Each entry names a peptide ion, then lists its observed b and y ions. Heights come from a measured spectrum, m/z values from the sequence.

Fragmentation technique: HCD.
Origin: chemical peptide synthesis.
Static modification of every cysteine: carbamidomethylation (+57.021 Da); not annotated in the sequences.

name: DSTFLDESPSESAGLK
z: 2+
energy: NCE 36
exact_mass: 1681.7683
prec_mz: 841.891
mz: [788.415,1119.516,875.447,475.287,1004.490,1232.600,317.218,388.255,304.114,604.330,147.113,691.362,451.182,203.066]
intensity: [1000,707,687,547,384,305,263,259,236,159,132,130,94,53]
assignment: ["y8","y11","y9","y5","y10","y12","y3","y4","b3","y6","y1","y7","b4","b2"]

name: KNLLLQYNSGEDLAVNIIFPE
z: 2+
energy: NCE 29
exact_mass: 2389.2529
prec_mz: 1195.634
mz: [245.113,943.505,392.182,886.963,780.407,829.941,582.397,744.888,688.346,1000.047,710.456,469.313,148.060,356.229,987.562,1073.581,505.266]
intensity: [1000,661,518,414,306,198,125,117,113,103,100,94,47,42,41,38,30]
assignment: ["y2","b17(2+)","y3","b16(2+)","b14(2+)","b15(2+)","b5","b13(2+)","b12(2+)","b18(2+)","b6","b4","y1","b3","b8","b19(2+)","y4"]

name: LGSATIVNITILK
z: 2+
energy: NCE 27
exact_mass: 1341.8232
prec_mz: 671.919
mz: [800.524,1014.656,701.456,913.608,474.329,147.113,587.413,171.113,1229.746,260.197,1085.693,1172.725,258.145,373.281,430.230,756.425,329.182]
intensity: [1000,644,600,506,383,286,220,218,214,198,178,156,125,122,80,78,77]
assignment: ["y7","y9","y6","y8","y4","y1","y5","b2","y12","y2","y10","y11","b3","y3","b5","b8","b4"]

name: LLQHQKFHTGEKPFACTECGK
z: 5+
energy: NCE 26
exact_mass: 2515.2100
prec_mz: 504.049
mz: [364.165,594.255,721.335,227.175,493.208,541.241,742.829,588.318,754.286,692.305,516.791,204.134,641.661,675.649,825.323,147.113,377.647,675.344,535.226,632.963,1069.444,660.346,718.358,590.264,564.639,599.273,495.555,492.293,297.631,884.893,355.234,663.794,344.863,811.359,378.545]
intensity: [1000,875,809,596,542,521,481,458,424,383,307,270,259,203,202,182,181,174,157,154,143,128,114,103,102,91,90,76,74,65,64,61,58,56,53]
assignment: ["y3","y5","y18(3+)","b2","y4","y14(3+)","y13(2+)","b15(3+)","y6","y12(2+)","b8(2+)","y2","b16(3+)","y17(3+)","y7","y1","y6(2+)","b17(3+)","y9(2+)","y16(3+)","y9","b11(2+)","b18(3+)","y15(3+)","b14(3+)","y10(2+)","y13(3+)","b4","y5(2+)","y15(2+)","b3","y11(2+)","b8(3+)","y14(2+)","b9(3+)"]

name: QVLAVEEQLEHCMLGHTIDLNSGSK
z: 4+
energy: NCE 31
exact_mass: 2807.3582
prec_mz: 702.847
mz: [228.134,934.484,799.711,720.352,835.393,823.390,833.436,899.914,147.113,861.084,605.325,723.674,536.275,956.456,766.863,341.218,1128.564,492.241,234.145,1149.528,378.198,1085.007,564.786,291.166,697.012,840.908,1241.648,621.328,637.973,1020.485,686.848,557.264,680.659,412.255]
intensity: [1000,846,758,736,713,697,653,543,540,429,415,353,326,322,315,287,281,269,265,264,238,230,208,198,181,162,123,122,115,109,88,85,78,73]
assignment: ["b2","y9","y21(3+)","y7","y15(2+)","y22(3+)","y8","y16(2+)","y1","y23(3+)","y6","y19(3+)","y10(2+)","y17(2+)","y14(2+)","b3","y11","y5","y2","y20(2+)","y4","y19(2+)","y11(2+)","y3","b18(3+)","b14(2+)","y12","y12(2+)","y17(3+)","y18(2+)","y13(2+)","y15(3+)","y18(3+)","b4"]

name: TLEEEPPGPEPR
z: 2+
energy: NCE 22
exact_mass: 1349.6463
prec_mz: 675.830
mz: [749.394,602.267,375.201,215.139,1136.522,1007.479,344.182,652.341,473.224,878.437,568.765,625.307,272.172,699.320,555.289,796.372,175.119]
intensity: [1000,399,242,239,209,192,138,135,128,126,124,68,67,52,42,33,17]
assignment: ["y7","b5","y7(2+)","b2","y10","y9","b3","y6","b4","y8","y10(2+)","y11(2+)","y2","b6","y5","b7","y1"]

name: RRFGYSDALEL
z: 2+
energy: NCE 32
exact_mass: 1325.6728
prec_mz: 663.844
mz: [441.714,598.296,533.775,477.233,261.145,132.102]
intensity: [1000,436,174,169,30,27]
assignment: ["b7(2+)","b10(2+)","b9(2+)","b8(2+)","y2","y1"]

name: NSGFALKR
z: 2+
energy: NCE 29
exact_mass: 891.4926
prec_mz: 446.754
mz: [691.425,389.732,487.335,202.082,634.404,346.216,778.457,175.119,416.298,259.104,303.214,317.705,244.171,406.172,477.209]
intensity: [1000,660,565,450,335,301,296,205,194,159,111,109,32,28,20]
assignment: ["y6","y7(2+)","y4","b2","y5","y6(2+)","y7","y1","y3","b3","y2","y5(2+)","y4(2+)","b4","b5"]

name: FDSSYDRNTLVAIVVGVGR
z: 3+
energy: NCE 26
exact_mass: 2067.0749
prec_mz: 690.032
mz: [586.367,487.299,388.230,685.323,770.488,699.451,869.557,903.497,649.804,741.865,600.270,175.119,1199.533,1369.638,791.399,263.103,543.728,859.981,1298.601,331.209,1086.449,816.465,232.140,961.010,293.687]
intensity: [1000,956,878,738,619,463,360,348,275,260,201,198,178,144,129,124,116,115,112,107,89,57,51,50,36]
assignment: ["y6","y5","y4","b12(2+)","y8","y7","y9","y17(2+)","b11(2+)","b13(2+)","b10(2+)","y1","b10","b12","b14(2+)","b2","b9(2+)","y16(2+)","b11","y3","b9","y15(2+)","y2","y18(2+)","y6(2+)"]

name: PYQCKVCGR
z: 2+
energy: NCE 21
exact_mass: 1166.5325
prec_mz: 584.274
mz: [454.215,535.747,779.365,907.424,389.182,261.123,491.239,392.171,776.376,677.308,619.334,549.213,232.140,390.186,1070.487]
intensity: [1000,855,665,611,561,444,435,406,289,255,206,193,145,123,99]
assignment: ["y7(2+)","y8(2+)","y6","y7","b3","b2","y4","y3","b6","b5","y5","b4","y2","y6(2+)","y8"]